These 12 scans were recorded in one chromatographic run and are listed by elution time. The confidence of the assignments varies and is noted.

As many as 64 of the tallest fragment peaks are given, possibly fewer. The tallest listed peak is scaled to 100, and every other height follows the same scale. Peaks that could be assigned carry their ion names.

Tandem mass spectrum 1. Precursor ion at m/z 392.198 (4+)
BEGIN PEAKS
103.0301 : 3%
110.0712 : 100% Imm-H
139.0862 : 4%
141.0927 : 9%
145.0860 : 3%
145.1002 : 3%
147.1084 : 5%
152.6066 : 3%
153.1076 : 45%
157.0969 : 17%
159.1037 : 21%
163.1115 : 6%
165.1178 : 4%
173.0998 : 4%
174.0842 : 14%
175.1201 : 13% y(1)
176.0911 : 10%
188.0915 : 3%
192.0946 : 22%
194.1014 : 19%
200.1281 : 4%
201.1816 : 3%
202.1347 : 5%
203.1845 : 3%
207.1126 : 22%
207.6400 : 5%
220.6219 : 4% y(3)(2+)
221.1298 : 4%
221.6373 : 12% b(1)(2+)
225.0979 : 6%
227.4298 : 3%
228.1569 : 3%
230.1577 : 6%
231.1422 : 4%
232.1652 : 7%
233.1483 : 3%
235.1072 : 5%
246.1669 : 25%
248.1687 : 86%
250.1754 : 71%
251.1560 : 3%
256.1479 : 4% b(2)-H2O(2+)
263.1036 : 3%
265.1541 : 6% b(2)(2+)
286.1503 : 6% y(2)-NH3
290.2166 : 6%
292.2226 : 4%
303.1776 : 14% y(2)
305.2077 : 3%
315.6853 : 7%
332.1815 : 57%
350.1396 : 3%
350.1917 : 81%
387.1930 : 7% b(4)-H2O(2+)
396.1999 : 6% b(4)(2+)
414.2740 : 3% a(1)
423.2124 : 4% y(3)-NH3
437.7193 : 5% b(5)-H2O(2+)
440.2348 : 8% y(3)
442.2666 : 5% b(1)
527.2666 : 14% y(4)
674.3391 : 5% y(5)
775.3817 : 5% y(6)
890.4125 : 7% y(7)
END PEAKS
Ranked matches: {"[iTRAQ8plex]-HSFDTFSHQR": 0.99}
Formula: C62[13C]7H100N21[15N]O20; Intensity explained: 27%; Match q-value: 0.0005; Precursor neutral mass: 1564.763 Da

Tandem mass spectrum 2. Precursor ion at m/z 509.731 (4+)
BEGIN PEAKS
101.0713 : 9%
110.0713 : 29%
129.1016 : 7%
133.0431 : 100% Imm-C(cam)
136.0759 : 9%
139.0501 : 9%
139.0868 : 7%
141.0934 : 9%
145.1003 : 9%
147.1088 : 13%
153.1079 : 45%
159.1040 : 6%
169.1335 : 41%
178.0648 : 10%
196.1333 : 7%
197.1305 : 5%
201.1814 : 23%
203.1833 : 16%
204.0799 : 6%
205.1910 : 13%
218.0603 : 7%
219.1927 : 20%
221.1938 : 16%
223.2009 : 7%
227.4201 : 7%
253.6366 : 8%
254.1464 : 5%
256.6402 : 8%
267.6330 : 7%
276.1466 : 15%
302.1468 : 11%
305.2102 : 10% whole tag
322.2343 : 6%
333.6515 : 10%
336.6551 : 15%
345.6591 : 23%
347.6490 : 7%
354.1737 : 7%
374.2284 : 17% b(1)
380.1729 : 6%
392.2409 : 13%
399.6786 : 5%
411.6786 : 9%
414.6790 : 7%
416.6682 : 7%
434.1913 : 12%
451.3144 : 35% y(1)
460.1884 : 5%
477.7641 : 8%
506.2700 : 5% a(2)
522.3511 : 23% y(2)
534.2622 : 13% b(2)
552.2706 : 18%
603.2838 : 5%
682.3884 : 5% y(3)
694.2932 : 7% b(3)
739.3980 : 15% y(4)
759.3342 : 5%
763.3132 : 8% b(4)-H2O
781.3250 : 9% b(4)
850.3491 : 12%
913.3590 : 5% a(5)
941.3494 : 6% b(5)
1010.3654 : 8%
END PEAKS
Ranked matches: {"[iTRAQ8plex]-S[Dehydrated]C[Carbamidomethyl]C[Carbamidomethyl]SC[Carbamidomethyl]C[Carbamidomethyl]PVGC[Carbamidomethyl]AK[iTRAQ8plex]": 0.55, "[iTRAQ8plex]-SC[Carbamidomethyl]C[Carbamidomethyl]S[Dehydrated]C[Carbamidomethyl]C[Carbamidomethyl]PVGC[Carbamidomethyl]AK[iTRAQ8plex]": 0.35}
Precursor neutral mass: 2034.895 Da

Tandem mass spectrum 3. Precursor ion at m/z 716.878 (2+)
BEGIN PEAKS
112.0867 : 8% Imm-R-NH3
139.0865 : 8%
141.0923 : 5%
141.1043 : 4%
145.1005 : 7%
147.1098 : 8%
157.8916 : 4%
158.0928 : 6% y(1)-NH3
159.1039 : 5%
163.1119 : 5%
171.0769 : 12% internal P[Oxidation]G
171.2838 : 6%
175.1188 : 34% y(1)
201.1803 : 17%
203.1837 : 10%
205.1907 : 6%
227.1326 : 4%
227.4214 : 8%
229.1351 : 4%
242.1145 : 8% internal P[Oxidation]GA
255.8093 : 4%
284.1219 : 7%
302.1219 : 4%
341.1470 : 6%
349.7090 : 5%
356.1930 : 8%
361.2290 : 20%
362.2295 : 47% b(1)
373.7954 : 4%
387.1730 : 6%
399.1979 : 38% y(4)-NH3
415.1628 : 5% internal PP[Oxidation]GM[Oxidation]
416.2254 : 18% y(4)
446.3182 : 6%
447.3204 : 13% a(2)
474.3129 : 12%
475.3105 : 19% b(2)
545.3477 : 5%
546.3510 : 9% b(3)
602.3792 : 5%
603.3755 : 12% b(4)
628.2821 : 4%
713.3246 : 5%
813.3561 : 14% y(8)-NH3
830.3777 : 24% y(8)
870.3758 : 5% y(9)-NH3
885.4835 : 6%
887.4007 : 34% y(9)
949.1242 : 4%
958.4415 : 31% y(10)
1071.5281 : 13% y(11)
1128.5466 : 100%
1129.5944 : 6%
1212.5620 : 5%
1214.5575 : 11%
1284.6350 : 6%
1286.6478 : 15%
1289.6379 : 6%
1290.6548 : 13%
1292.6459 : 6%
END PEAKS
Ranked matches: {"[iTRAQ8plex]-GLAGPP[Oxidation]GM[Oxidation]P[Oxidation]GAR": 0.45, "[iTRAQ8plex]-GLAGP[Oxidation]P[Oxidation]GMP[Oxidation]GAR": 0.25}
Precursor neutral mass: 1431.741 Da

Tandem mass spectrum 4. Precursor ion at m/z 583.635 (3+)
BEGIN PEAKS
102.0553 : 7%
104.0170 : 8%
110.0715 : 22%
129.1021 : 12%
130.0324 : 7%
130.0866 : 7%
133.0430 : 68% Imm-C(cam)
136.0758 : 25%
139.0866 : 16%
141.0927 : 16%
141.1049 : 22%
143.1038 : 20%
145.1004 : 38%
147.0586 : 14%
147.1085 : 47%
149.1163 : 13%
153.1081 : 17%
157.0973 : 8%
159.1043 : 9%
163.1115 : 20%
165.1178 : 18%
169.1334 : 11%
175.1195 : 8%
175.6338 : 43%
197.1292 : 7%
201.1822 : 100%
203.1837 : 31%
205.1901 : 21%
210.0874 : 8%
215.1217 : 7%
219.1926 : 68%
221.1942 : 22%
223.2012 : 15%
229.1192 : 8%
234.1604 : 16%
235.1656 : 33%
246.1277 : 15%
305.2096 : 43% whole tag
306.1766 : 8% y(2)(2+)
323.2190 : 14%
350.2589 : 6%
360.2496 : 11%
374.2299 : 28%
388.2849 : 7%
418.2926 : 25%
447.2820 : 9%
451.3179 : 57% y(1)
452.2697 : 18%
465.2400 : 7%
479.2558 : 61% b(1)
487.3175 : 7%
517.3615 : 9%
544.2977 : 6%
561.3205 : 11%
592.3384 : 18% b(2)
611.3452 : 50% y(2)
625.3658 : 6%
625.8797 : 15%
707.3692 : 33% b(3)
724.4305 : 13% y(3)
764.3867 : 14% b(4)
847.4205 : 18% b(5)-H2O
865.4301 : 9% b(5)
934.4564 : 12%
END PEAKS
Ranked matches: {"[iTRAQ8plex]-C[Propionamide]IDGTC[Carbamidomethyl]LC[Carbamidomethyl]K[iTRAQ8plex]": 0.90}
Formula: C58[13C]14H125N19[15N]2O22S3; Intensity explained: 29%; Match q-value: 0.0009; Precursor neutral mass: 1747.883 Da

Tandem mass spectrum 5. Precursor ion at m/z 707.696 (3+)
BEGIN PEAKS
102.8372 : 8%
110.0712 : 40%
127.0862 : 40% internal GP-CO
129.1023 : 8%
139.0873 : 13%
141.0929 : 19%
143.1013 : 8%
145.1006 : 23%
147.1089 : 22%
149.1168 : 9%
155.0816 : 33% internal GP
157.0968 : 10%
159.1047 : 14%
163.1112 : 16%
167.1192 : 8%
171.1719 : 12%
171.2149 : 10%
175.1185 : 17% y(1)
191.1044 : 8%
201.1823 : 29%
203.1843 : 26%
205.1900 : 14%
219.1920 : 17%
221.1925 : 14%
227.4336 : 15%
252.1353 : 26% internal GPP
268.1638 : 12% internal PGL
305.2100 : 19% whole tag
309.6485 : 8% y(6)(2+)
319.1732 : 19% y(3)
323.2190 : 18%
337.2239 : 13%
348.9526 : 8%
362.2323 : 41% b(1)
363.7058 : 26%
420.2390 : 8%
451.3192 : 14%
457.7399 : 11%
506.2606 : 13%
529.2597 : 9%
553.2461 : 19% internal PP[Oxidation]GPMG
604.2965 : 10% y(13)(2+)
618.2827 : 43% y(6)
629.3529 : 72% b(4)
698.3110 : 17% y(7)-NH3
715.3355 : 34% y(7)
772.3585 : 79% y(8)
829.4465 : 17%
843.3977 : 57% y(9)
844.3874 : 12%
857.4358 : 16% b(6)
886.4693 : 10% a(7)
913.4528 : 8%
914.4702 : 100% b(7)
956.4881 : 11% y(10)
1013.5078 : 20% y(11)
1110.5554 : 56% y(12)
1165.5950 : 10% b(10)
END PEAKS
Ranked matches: {"[iTRAQ8plex]-GPP[Oxidation]GPMGPPGLAGPP[Oxidation]GESGR": 0.70}
Precursor neutral mass: 2120.066 Da

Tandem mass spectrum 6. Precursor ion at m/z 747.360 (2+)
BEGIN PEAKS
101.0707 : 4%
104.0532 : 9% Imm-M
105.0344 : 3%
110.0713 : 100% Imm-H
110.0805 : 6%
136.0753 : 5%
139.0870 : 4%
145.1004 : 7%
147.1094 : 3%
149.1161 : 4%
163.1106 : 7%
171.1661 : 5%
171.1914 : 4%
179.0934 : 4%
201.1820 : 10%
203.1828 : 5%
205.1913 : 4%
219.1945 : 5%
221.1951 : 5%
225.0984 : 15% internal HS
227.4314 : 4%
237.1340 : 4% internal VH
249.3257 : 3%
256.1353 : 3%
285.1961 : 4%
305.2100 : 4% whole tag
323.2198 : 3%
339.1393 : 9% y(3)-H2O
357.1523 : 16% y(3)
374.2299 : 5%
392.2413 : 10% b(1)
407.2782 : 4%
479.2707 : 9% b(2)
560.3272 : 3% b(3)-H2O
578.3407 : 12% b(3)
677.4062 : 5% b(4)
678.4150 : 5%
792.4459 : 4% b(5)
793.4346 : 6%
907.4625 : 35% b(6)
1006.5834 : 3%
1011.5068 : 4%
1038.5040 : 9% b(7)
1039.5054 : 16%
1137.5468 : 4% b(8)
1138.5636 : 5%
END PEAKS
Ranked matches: {"[iTRAQ8plex]-SSVVDDMVHSN": 0.99}
Formula: C54[13C]7H100N17[15N]O23S; Intensity explained: 62%; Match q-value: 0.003; Taxon: Capra hircus; Precursor neutral mass: 1492.705 Da

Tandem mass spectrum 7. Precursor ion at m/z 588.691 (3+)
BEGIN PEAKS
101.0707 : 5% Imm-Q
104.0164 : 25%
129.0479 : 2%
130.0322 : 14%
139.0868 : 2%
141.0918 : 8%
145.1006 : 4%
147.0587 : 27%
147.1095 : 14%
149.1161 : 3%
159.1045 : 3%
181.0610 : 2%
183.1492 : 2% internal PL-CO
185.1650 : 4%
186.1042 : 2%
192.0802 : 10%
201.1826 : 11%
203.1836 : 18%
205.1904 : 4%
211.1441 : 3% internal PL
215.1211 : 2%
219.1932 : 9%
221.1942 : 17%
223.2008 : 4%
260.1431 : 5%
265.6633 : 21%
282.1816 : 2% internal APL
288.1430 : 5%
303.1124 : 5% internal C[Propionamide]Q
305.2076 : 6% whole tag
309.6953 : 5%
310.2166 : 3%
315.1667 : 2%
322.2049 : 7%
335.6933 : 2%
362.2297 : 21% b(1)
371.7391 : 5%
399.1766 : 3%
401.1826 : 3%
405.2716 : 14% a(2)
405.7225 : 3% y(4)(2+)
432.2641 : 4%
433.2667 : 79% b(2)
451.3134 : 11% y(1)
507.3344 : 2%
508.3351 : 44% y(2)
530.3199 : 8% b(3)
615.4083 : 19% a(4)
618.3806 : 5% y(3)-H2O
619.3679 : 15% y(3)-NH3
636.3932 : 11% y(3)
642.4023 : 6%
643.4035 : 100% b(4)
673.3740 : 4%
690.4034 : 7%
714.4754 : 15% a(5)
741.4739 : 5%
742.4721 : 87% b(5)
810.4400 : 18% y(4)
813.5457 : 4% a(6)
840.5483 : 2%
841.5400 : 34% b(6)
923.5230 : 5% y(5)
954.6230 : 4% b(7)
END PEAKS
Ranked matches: {"[iTRAQ8plex]-GAPLVVIC[Propionamide]QGK[iTRAQ8plex]": 0.90}
Formula: C65[13C]14H138N20[15N]2O20S; Intensity explained: 65%; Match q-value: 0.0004; Precursor neutral mass: 1763.051 Da

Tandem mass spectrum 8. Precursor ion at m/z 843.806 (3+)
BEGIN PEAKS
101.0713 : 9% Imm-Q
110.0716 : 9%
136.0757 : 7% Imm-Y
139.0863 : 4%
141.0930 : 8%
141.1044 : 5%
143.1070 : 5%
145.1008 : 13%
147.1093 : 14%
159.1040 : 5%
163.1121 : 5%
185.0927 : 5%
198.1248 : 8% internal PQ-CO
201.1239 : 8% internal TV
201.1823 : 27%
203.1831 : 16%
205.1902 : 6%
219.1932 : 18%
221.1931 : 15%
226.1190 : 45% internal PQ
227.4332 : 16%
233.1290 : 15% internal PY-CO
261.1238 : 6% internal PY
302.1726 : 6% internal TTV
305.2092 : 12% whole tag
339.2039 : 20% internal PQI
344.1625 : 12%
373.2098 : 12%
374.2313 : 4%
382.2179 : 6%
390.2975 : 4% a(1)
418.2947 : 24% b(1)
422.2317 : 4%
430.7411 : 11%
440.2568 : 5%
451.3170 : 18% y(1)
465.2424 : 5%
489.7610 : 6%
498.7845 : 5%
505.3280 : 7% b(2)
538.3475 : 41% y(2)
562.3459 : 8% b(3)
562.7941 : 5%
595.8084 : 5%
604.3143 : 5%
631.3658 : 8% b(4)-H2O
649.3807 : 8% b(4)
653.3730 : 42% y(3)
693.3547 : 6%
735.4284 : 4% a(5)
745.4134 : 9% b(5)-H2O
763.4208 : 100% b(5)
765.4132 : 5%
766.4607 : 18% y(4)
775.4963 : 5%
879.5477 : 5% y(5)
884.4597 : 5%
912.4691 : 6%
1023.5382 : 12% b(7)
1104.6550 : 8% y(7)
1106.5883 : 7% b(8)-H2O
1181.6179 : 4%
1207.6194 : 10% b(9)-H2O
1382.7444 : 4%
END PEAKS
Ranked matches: {"[iTRAQ8plex]-LSGSNPYTTVTPQIIN[Deamidated]SK[iTRAQ8plex]": 0.99}
Formula: C98[13C]14H185N27[15N]2O36; Intensity explained: 62%; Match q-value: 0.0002; Precursor neutral mass: 2528.396 Da

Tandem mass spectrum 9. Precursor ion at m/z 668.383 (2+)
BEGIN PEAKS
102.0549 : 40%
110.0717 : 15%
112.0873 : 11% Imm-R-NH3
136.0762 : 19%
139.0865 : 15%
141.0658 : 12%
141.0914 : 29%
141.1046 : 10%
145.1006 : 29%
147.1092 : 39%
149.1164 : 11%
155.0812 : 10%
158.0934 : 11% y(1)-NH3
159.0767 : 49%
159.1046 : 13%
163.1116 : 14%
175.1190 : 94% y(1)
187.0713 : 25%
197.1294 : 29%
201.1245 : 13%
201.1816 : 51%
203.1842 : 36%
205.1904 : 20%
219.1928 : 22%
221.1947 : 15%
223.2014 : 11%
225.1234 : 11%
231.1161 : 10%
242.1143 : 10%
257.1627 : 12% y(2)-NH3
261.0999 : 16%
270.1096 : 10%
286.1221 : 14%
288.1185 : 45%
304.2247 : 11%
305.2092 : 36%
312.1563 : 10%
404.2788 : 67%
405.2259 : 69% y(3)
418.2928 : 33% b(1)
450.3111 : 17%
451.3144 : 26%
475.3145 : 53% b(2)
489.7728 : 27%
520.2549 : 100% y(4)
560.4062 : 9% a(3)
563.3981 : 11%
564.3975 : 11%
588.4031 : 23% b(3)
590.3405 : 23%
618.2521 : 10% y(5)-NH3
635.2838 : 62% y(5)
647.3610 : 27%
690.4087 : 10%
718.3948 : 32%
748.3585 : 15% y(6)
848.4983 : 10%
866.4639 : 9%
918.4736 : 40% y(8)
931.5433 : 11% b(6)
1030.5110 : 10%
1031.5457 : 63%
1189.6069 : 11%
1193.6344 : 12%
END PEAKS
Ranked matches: {"[iTRAQ8plex]-IGLIN[Deamidated]DMVR": 0.99}
Formula: C51[13C]7H102N15[15N]O17S; Intensity explained: 34%; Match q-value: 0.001; Taxon: Capra hircus; Precursor neutral mass: 1334.751 Da

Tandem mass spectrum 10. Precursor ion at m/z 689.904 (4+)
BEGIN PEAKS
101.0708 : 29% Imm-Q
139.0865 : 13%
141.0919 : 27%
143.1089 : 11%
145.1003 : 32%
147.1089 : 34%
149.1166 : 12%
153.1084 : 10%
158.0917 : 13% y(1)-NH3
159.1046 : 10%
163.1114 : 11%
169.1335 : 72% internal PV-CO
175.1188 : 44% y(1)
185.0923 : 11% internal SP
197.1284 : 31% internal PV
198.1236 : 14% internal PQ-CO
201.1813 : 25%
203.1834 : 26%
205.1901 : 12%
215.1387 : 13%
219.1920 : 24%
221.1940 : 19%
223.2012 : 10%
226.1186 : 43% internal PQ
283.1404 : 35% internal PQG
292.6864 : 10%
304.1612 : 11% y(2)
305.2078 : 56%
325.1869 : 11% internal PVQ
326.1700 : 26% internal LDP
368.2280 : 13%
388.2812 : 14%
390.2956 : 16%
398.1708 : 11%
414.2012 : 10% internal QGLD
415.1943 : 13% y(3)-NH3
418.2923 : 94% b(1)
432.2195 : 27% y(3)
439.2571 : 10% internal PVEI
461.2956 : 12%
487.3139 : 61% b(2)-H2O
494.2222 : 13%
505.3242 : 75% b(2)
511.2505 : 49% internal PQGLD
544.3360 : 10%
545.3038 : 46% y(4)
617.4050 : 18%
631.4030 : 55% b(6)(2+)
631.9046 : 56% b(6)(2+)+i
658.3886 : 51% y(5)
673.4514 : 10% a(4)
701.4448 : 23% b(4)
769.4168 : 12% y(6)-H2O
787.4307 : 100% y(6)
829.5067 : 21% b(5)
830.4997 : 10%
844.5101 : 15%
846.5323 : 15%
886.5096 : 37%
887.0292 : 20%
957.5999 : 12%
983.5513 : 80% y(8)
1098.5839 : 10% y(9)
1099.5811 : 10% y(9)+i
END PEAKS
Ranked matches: {"[iTRAQ8plex]-ISPVQK[iTRAQ8plex]PQGLDPVEILQER as its M+2 isotope": 0.90}
Formula: C109[13C]14H208N32[15N]2O36; Intensity explained: 67%; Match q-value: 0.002; Taxon: Capra hircus; Precursor neutral mass: 2755.587 Da (M+2 peak)

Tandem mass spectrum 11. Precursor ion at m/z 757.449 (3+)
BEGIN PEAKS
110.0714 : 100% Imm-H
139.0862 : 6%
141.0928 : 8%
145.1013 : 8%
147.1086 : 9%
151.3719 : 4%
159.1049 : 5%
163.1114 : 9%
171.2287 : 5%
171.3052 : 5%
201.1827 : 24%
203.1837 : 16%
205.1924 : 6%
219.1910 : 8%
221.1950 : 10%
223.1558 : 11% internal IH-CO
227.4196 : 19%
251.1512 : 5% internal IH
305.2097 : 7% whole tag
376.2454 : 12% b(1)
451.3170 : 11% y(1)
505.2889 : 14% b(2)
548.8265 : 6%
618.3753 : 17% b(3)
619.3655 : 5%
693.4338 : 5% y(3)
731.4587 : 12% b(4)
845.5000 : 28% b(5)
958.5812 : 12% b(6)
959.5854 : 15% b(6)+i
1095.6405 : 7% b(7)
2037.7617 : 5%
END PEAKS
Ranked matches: {"[iTRAQ8plex]-AELINIHHLMVELK[iTRAQ8plex] as its M+2 isotope": 0.99}
Formula: C89[13C]14H174N26[15N]2O26S; Intensity explained: 62%; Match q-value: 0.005; Precursor neutral mass: 2269.325 Da (M+2 peak)

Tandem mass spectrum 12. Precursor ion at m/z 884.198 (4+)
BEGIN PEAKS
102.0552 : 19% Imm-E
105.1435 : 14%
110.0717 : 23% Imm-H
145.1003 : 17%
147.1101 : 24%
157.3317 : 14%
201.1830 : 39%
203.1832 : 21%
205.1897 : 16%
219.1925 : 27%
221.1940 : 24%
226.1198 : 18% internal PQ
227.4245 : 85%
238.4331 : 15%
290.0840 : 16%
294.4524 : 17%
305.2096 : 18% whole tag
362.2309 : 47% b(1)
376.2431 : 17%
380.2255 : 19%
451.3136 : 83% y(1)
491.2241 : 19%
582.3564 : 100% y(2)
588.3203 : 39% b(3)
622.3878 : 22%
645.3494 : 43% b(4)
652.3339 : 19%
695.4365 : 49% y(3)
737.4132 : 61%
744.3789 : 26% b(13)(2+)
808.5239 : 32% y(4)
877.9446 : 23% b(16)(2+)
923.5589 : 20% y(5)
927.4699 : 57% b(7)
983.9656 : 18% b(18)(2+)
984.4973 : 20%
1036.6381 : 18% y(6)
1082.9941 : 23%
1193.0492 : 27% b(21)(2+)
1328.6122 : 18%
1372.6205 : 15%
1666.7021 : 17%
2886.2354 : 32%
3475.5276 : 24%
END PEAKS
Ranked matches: {"[iTRAQ8plex]-GPEGPQGPP[Oxidation]GHVGPP[Oxidation]GPDEC[Carbamidomethyl]EILDIIMK[iTRAQ8plex]": 0.65}
Precursor neutral mass: 3532.763 Da

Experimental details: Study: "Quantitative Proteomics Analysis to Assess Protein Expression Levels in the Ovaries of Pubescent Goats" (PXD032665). Sample organism: Capra hircus. Recorded for this sample: strain: Anhui white goat; material: ovary; itraq mix: prepubertal and pubertal ovaries. The peptides result from digestion with trypsin. Measurements were performed with Q Exactive HF as the instrument.